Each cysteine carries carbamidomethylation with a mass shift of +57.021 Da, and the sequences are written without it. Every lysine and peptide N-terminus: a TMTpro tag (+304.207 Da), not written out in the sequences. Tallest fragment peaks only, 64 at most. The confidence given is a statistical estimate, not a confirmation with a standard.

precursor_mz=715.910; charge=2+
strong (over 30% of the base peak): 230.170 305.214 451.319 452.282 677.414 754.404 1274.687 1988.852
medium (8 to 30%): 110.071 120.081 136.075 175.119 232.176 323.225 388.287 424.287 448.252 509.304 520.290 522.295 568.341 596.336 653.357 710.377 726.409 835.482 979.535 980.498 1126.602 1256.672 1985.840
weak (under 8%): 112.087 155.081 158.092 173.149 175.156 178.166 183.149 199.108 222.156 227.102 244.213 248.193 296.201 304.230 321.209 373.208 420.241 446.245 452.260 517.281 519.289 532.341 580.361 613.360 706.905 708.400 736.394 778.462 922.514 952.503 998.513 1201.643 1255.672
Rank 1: FGSGTPEK, 99%
Mods: only the fixed ones
Chemical formula: C52[13C]14H105N11[15N]4O19
Monoisotopic mass: 1429.8062 Da
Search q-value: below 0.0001
From protein: F-actin-uncapping protein LRRC16A (Carmil1, Q6EDY6)
Species: Mus musculus
Order not fixed by the main ion series: none
Peak identities: 120.08 imm(F), 199.11 int. TP, 227.10 int. PE, 305.21 intact tag, 424.29 a1, 451.32 y1, 452.28 b1, 509.30 b2, 568.34 a3, 580.36 y2, 596.34 b3, 653.36 b4, 677.41 y3, 706.91 precursor-H2O^2, 726.41 a5, 736.39 b5-H2O, 754.40 b5, 778.46 y4, 835.48 y5, 922.51 y6, 952.50 a7, 979.54 y7, 980.50 b7

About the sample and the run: The sample was obtained from Mus musculus. Enzymatic digestion was performed using trypsin. MS instrument: Orbitrap Fusion Lumos.